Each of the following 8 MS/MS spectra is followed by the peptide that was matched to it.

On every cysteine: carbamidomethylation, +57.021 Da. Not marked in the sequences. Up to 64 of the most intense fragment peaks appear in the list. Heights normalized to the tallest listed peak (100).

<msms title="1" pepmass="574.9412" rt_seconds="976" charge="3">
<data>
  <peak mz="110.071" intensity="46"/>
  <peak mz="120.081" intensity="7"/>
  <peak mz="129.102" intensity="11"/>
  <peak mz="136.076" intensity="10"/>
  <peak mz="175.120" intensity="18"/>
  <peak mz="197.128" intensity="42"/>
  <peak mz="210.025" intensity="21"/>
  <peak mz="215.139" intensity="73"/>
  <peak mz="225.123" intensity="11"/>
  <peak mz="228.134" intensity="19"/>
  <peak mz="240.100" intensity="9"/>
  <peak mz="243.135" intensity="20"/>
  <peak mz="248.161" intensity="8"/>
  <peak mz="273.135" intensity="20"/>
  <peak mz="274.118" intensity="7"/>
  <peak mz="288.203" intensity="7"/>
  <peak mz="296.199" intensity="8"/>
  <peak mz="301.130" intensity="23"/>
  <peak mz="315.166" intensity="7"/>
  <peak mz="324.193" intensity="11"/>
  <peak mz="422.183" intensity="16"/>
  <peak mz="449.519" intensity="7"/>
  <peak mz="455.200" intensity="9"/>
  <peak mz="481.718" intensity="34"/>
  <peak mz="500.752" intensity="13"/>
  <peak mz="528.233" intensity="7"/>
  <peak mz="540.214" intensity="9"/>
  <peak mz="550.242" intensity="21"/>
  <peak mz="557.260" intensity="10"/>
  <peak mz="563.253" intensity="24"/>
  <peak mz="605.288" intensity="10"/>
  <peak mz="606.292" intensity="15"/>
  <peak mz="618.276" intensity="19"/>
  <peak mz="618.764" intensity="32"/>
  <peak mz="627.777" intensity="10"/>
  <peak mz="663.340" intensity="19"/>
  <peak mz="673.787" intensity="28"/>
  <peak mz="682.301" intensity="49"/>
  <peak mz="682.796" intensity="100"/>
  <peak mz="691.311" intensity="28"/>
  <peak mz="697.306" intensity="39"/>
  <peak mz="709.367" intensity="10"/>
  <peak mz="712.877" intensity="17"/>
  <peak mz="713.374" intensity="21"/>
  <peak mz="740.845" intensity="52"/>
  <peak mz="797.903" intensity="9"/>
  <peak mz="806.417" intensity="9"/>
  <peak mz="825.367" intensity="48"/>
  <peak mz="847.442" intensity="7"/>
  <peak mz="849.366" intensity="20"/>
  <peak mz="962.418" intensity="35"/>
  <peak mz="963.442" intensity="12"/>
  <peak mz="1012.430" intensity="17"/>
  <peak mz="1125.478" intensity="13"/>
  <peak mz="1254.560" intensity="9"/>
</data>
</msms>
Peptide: ELVQQYHQFQCSR
Confidence in the match: 99%
Elemental formula: C74H111N23O23S
Calculated monoisotopic mass: 1721.7944 Da
Precursor mass error: +4.3 ppm
Fragment annotation:
m/z 110.071: Imm-H
m/z 120.081: Imm-F
m/z 136.076: Imm-Y
m/z 175.120: y1
m/z 215.139: a2
m/z 225.123: b2-18
m/z 228.134: int(VQ)
m/z 243.135: b2
m/z 273.135: int(YH-28)
m/z 301.130: int(YH)
m/z 324.193: b3-18
m/z 422.183: y3
m/z 481.718: y7^2+
m/z 550.242: y4
m/z 563.253: y8^2+
m/z 618.276: y9-18^2+
m/z 618.764: y9-17^2+
m/z 682.301: y10-18^2+
m/z 682.796: y10-17^2+
m/z 691.311: y10^2+
m/z 697.306: y5
m/z 740.845: y11^2+
m/z 825.367: y6
m/z 962.418: y7
m/z 1125.478: y8

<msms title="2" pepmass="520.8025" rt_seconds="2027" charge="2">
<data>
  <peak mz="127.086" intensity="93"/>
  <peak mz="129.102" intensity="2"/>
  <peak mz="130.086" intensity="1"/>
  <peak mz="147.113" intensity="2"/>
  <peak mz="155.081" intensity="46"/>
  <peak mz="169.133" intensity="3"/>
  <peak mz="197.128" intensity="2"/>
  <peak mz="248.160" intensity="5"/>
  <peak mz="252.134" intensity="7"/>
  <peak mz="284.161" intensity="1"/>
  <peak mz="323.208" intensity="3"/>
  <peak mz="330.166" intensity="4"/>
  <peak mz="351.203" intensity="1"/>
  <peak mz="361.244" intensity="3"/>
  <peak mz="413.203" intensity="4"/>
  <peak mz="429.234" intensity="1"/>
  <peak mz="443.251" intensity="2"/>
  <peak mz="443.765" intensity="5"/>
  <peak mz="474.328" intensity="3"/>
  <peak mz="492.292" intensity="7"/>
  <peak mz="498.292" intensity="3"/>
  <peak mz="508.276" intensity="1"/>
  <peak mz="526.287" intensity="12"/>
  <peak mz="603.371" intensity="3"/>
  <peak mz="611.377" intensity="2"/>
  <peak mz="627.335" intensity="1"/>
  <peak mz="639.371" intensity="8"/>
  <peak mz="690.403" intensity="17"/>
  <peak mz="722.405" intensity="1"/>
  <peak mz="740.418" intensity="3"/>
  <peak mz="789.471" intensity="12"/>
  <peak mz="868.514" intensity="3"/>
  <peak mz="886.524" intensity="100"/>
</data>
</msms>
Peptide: RCLHILTK
Confidence in the match: 90%
Elemental formula: C45H81N15O11S
Calculated monoisotopic mass: 1039.5961 Da
Precursor mass error: -5.4 ppm
Fragment annotation:
m/z 129.102: y1-18
m/z 130.086: y1-17
m/z 147.113: y1
m/z 248.160: y2
m/z 361.244: y3
m/z 474.328: y4

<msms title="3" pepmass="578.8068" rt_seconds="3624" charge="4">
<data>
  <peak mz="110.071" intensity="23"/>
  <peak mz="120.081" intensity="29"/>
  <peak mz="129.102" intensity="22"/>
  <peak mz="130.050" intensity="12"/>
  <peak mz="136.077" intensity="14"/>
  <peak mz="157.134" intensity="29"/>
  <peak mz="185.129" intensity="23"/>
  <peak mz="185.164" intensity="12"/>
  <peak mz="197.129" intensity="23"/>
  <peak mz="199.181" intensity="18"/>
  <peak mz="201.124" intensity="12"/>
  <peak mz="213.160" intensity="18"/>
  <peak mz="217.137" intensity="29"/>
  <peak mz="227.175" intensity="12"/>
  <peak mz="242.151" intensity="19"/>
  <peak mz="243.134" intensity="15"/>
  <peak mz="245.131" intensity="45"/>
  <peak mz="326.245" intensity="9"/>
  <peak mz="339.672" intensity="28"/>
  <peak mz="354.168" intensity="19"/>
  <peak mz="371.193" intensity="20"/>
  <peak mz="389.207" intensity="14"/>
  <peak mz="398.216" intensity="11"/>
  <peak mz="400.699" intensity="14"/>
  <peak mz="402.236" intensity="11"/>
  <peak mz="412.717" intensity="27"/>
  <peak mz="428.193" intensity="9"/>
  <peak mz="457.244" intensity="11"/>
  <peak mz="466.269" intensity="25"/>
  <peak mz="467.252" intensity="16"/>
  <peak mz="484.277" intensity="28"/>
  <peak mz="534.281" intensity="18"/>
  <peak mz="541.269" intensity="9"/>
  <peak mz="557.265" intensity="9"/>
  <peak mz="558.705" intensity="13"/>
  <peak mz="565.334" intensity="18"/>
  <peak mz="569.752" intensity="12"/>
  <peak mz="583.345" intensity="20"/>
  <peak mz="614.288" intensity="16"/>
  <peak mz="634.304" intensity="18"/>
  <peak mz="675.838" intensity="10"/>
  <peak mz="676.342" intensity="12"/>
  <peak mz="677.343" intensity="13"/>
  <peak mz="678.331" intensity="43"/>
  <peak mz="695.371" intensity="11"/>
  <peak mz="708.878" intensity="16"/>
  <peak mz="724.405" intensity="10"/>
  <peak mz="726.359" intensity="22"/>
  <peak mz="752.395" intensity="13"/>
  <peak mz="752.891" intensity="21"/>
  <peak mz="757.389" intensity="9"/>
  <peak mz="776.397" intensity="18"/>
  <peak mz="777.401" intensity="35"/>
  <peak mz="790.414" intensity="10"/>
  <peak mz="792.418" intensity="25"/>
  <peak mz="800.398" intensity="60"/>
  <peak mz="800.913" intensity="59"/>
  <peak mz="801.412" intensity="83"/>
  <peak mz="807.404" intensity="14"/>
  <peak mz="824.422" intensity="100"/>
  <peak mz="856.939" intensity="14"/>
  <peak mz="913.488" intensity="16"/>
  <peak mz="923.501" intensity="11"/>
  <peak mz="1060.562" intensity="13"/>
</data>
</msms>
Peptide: QLELVEPSGWIHVPLTDNHK
Confidence in the match: 99%
Elemental formula: C105H162N28O31
Calculated monoisotopic mass: 2311.1961 Da
Precursor mass error: +0.9 ppm
Fragment annotation:
m/z 110.071: Imm-H
m/z 129.102: y1-18
m/z 185.164: int(LV-28)
m/z 197.129: int(VP)
m/z 213.160: int(LV)
m/z 242.151: b2
m/z 243.134: y6^3+
m/z 354.168: b3-17
m/z 371.193: b3
m/z 398.216: y3
m/z 412.717: y7^2+
m/z 428.193: int(PSGW)
m/z 466.269: b4-18
m/z 467.252: b4-17
m/z 484.277: b4
m/z 534.281: y14^3+
m/z 565.334: b5-18
m/z 583.345: b5
m/z 614.288: y5
m/z 695.371: b12^2+
m/z 708.878: y12^2+
m/z 752.395: y13^2+
m/z 752.891: y13^2+ isotope
m/z 792.418: b7-17
m/z 800.913: y14^2+
m/z 801.412: y14^2+ isotope
m/z 807.404: y7-17
m/z 824.422: y7
m/z 856.939: y15-17^2+
m/z 923.501: y8
m/z 1060.562: y9

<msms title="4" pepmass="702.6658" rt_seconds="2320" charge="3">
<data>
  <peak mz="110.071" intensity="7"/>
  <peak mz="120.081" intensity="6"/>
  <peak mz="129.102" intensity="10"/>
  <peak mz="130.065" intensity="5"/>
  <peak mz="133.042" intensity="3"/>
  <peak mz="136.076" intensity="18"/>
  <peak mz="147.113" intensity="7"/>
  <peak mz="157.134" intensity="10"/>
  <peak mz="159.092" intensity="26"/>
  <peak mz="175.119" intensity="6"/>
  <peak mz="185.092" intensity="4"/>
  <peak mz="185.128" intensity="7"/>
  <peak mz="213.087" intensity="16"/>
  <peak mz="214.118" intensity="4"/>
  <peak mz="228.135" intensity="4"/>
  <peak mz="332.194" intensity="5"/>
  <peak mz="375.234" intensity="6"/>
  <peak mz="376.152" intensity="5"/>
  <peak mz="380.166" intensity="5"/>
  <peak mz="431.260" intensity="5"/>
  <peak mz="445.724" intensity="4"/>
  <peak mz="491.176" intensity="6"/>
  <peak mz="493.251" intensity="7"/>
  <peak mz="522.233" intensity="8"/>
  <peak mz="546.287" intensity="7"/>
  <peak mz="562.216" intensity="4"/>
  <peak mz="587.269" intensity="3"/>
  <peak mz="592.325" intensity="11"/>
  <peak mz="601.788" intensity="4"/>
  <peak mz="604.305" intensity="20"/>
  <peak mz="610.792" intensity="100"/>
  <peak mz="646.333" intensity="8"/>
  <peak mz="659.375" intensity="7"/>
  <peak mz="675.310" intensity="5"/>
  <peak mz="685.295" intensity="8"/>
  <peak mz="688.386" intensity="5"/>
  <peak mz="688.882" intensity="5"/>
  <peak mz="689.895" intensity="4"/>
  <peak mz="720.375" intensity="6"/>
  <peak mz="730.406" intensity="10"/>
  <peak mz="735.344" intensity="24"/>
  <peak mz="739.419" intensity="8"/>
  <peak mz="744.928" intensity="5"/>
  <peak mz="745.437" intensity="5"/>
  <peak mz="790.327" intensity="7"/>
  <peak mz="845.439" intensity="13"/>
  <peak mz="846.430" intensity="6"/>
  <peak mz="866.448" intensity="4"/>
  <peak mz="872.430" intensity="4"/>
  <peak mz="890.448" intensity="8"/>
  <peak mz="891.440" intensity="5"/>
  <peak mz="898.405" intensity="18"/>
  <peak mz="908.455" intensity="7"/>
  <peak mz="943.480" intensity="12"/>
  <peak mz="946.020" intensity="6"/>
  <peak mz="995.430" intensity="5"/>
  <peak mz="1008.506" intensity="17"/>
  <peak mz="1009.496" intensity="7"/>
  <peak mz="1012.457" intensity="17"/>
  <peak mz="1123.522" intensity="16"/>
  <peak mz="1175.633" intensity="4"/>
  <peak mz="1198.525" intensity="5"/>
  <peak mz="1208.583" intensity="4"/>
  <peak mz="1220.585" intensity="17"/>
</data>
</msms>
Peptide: NQHLVQTSWNYMNDSLR
Confidence in the match: 99%
Elemental formula: C90H136N28O29S
Calculated monoisotopic mass: 2104.9749 Da
Precursor mass error: +0.3 ppm
Fragment annotation:
m/z 110.071: Imm-H
m/z 136.076: Imm-Y
m/z 159.092: Imm-W
m/z 175.119: y1
m/z 375.234: y3
m/z 380.166: b3
m/z 445.724: b8-18^2+
m/z 493.251: b4
m/z 587.269: y5-17
m/z 592.325: b5
m/z 604.305: y5
m/z 685.295: y11-17^2+
m/z 720.375: b6
m/z 735.344: y6
m/z 890.448: b8-18
m/z 891.440: b8-17
m/z 898.405: y7
m/z 908.455: b8
m/z 995.430: y8-17
m/z 1012.457: y8
m/z 1198.525: y9
m/z 1208.583: b10

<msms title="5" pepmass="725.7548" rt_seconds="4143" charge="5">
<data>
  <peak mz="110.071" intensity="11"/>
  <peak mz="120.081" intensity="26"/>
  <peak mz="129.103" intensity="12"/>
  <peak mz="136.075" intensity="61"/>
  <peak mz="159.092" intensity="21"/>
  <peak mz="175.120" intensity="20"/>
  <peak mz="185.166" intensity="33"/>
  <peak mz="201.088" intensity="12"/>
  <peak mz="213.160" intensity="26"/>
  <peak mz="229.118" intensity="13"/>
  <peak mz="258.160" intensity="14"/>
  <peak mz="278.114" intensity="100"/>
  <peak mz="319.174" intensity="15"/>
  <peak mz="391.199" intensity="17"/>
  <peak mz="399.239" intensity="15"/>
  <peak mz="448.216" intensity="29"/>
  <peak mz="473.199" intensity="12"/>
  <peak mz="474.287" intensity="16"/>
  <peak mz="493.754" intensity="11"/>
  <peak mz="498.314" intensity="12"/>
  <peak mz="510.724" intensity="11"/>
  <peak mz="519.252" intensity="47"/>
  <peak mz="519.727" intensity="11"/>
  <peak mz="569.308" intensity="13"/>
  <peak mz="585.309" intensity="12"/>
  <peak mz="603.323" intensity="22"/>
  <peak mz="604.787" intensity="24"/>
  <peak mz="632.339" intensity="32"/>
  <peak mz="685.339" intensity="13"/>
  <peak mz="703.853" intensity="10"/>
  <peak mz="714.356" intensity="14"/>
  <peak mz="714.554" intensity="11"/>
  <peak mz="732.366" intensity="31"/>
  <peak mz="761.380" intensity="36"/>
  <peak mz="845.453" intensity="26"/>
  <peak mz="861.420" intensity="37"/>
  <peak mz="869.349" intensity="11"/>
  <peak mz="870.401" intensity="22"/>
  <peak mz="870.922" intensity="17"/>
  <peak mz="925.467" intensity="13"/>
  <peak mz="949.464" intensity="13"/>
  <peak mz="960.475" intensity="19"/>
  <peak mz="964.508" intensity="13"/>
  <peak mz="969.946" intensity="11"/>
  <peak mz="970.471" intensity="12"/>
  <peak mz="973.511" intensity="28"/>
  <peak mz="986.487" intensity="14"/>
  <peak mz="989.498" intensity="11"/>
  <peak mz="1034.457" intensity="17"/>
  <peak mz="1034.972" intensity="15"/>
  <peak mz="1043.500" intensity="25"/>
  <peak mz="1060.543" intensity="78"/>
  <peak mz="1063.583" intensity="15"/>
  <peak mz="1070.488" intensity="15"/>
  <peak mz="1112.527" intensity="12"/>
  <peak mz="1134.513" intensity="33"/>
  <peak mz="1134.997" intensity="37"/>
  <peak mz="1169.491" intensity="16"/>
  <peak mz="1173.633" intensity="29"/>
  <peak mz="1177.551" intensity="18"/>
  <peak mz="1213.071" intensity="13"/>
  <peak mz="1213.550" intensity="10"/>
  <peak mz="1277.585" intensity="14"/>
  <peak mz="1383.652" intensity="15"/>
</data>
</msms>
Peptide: LVWVPSELHGFEAAALRDEGEEEAEVELAESGR
Confidence in the match: 90%
Elemental formula: C158H242N42O56
Calculated monoisotopic mass: 3623.7380 Da
Precursor mass error: -0.1 ppm
Fragment annotation:
m/z 110.071: Imm-H
m/z 120.081: Imm-F
m/z 159.092: Imm-W
m/z 175.120: y1
m/z 185.166: a2
m/z 213.160: b2
m/z 319.174: y3
m/z 399.239: b3
m/z 448.216: y4
m/z 498.314: b4
m/z 519.252: y5
m/z 632.339: y6
m/z 761.380: y7
m/z 989.498: y9
m/z 1043.500: y10-17
m/z 1060.543: y10

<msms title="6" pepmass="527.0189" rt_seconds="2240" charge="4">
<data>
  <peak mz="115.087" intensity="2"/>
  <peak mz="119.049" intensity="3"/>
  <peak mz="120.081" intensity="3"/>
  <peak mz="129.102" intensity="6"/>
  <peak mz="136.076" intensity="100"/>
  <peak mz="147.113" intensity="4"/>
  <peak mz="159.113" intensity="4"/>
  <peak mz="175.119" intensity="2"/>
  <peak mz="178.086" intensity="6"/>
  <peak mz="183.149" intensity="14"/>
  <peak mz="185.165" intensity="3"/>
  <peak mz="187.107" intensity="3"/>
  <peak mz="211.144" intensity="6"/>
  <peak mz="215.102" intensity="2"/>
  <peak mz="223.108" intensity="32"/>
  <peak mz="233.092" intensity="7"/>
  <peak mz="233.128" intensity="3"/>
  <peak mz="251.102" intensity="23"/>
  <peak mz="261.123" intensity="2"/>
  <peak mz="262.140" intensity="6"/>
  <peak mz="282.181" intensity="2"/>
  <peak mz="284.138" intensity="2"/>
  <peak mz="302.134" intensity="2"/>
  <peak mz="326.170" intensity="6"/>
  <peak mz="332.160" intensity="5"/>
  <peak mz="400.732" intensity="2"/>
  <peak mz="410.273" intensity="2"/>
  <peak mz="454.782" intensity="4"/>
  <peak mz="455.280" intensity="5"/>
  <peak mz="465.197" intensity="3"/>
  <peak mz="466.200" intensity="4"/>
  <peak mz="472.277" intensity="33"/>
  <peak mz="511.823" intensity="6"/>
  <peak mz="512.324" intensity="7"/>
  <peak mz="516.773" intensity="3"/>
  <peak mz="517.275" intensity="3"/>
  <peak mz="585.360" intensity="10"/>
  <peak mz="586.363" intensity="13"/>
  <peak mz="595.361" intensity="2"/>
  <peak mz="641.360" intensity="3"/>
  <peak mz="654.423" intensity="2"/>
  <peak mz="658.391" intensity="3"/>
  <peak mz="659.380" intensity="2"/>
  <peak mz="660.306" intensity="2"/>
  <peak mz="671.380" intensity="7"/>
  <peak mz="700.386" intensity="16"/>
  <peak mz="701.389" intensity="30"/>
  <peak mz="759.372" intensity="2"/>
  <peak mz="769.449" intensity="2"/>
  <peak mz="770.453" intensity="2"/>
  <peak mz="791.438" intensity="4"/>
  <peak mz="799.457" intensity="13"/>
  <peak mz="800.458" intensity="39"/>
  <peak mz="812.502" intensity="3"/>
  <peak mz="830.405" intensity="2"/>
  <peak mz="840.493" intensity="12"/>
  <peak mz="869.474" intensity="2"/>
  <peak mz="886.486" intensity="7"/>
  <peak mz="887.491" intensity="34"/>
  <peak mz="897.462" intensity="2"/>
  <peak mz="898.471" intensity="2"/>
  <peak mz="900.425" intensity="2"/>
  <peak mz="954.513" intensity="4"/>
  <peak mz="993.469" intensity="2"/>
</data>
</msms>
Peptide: IVKDGEEEIVYAVDFNHK
Confidence in the match: 90%
Elemental formula: C95H145N23O31
Calculated monoisotopic mass: 2104.0477 Da
Precursor mass error: -0.6 ppm
Fragment annotation:
m/z 120.081: Imm-F
m/z 129.102: y1-18
m/z 136.076: Imm-Y
m/z 147.113: y1
m/z 185.165: a2
m/z 660.306: y5
m/z 759.372: y6
m/z 830.405: y7
m/z 900.425: b8
m/z 993.469: y8

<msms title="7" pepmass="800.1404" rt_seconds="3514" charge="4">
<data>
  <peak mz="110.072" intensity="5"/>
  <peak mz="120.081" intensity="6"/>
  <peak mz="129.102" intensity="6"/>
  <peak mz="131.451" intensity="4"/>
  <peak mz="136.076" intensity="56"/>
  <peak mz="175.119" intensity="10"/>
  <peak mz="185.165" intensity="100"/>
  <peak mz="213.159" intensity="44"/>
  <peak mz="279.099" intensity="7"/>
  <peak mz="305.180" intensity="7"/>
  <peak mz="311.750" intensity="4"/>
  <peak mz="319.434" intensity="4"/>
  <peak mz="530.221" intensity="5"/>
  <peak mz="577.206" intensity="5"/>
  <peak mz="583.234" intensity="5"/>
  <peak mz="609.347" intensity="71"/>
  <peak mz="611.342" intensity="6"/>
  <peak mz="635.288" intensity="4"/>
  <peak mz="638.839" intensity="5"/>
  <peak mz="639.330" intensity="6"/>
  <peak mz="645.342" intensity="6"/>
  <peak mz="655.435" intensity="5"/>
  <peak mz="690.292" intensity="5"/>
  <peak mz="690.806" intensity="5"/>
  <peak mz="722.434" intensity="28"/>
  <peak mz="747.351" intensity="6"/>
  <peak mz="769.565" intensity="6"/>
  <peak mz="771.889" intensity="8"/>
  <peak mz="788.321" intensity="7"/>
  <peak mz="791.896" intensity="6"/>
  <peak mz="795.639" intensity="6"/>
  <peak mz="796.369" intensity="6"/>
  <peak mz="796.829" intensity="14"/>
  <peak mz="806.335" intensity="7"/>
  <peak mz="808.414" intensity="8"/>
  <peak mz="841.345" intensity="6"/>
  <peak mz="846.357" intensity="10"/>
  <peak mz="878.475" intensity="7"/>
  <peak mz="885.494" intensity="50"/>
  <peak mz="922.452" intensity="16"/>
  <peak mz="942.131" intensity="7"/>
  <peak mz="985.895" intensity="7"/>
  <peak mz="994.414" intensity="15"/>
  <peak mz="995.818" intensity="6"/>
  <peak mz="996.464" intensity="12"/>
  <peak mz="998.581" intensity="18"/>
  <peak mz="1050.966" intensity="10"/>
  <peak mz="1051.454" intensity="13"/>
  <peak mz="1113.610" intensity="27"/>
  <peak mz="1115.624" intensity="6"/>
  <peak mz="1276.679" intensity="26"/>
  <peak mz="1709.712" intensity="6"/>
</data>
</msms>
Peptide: VIYGSCAGFHAVDVDSGSVYDIYLPTHVR
Confidence in the match: 90%
Elemental formula: C144H213N37O44S
Calculated monoisotopic mass: 3196.5288 Da
Precursor mass error: +1.2 ppm
Fragment annotation:
m/z 110.072: Imm-H
m/z 120.081: Imm-F
m/z 136.076: Imm-Y
m/z 175.119: y1
m/z 185.165: a2
m/z 213.159: b2
m/z 279.099: int(YD)
m/z 305.180: y5^2+
m/z 609.347: y5
m/z 638.839: y10^2+
m/z 722.434: y6
m/z 795.639: p-18^4+
m/z 796.369: b15^2+
m/z 885.494: y7
m/z 922.452: y25^3+
m/z 995.818: y27^3+
m/z 998.581: y8
m/z 1113.610: y9
m/z 1276.679: y10

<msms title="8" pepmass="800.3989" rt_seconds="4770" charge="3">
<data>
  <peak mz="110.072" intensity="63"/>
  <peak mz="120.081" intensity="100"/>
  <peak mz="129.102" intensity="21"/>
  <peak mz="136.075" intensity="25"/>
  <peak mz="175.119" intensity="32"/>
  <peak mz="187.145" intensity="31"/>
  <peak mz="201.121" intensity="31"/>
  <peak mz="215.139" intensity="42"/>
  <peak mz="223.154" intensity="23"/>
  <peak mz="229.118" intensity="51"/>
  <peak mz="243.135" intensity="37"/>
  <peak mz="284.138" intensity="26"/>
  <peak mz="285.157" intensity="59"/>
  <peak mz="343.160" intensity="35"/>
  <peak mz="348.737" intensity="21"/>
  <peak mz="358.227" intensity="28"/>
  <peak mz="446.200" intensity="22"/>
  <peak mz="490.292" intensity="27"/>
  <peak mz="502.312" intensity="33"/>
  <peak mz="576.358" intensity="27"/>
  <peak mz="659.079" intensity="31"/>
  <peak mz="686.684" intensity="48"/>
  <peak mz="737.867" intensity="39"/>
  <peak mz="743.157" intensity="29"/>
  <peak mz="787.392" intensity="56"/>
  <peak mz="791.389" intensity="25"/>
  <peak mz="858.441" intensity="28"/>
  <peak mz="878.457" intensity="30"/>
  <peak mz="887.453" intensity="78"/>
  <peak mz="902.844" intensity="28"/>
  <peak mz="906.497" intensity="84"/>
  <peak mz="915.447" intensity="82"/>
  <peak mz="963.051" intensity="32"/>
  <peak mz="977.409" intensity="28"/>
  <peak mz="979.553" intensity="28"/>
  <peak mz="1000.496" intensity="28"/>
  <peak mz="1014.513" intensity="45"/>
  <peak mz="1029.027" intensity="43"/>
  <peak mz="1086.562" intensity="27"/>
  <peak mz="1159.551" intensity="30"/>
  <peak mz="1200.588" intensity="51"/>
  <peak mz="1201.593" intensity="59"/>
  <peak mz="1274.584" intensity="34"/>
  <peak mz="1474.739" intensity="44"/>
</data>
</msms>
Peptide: VENPWSLVTVDLMGPFHTSNR
Confidence in the match: 90%
Elemental formula: C107H163N29O32S
Calculated monoisotopic mass: 2398.1740 Da
Precursor mass error: +0.4 ppm
Fragment annotation:
m/z 110.072: Imm-H
m/z 120.081: Imm-F
m/z 175.119: y1
m/z 201.121: a2
m/z 229.118: b2
m/z 284.138: int(PW)
m/z 343.160: b3
m/z 737.867: y13^2+
m/z 787.392: y14^2+
m/z 878.457: y16-18^2+
m/z 887.453: y16^2+
m/z 915.447: y8
m/z 1029.027: y18^2+
m/z 1159.551: y10
m/z 1274.584: y11
m/z 1474.739: y13

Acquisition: Sampled organism(s): Homo sapiens. Sample details: material: cell lysate affinity pull-down. The sample was digested using trypsin. Instrument = Q Exactive Plus; fragmentation = HCD.